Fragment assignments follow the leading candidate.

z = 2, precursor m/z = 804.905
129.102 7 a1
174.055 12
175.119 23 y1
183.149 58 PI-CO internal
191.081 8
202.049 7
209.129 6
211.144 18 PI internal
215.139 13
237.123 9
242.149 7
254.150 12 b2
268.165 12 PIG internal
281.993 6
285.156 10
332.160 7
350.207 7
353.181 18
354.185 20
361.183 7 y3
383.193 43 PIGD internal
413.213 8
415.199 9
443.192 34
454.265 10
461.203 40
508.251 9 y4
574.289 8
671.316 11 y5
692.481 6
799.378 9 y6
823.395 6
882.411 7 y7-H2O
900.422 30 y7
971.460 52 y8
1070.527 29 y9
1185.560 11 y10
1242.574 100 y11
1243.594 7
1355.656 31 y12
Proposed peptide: (+43.01)-LPIGDVATQYFADR
Confidence: firm
Matched intensity: 65%
Bonds covered: 11 of 13
Taxon: Homo sapiens
Neutral mass: 1607.795 Da
Residues whose order the peaks leave open: L1-P2, A12-D13

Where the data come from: Source organism: Homo sapiens. The sample: clinical group: histologically normal; time: adult; material: monocytes; extract: basic reversed-phase peptide fractionation; method: basic reversed-phase fractionation, LTQ Orbitrap Elite; fraction: 20. Peptides were produced with trypsin as the protease. Ions fragmented via HCD.